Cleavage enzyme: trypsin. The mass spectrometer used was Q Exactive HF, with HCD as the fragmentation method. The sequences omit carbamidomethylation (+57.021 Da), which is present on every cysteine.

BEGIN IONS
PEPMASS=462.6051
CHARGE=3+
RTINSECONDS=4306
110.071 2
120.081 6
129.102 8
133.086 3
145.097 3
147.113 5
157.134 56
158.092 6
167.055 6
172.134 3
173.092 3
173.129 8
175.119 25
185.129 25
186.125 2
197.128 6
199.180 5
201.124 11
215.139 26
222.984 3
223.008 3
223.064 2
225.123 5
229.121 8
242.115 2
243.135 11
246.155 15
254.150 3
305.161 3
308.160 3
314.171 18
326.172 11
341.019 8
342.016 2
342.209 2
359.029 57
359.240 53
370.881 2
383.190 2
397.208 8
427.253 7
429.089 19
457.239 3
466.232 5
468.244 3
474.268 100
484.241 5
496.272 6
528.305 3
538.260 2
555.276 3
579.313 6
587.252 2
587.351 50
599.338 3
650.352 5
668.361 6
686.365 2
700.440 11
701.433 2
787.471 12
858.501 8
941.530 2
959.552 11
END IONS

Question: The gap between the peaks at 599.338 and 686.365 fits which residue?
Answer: The distance between the peaks is 87.027, which fits the residue mass of serine (S), 87.032.

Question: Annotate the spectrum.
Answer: 145.097 int TA-CO; 157.134 a_2; 158.092 y_1-NH3; 173.092 int TA; 173.129 int SL-CO; 175.119 y_1; 185.129 b_2; 197.128 int IT-H2O; 201.124 int SL; 215.139 int IT; 225.123 int IE-H2O; 229.121 y_4-NH3++; 243.135 int IE; 246.155 y_2; 314.171 b_3; 342.209 y_3-NH3; 359.240 y_3; 427.253 b_4; 457.239 y_4-NH3; 474.268 y_4; 528.305 b_5; 587.351 y_5; 599.338 b_6; 668.361 b_7-H2O; 686.365 b_7; 700.440 y_6; 787.471 y_7; 858.501 y_8; 941.530 y_9-H2O; 959.552 y_9

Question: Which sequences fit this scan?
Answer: AIEITASLIDLAR
Match confidence: firm, 99%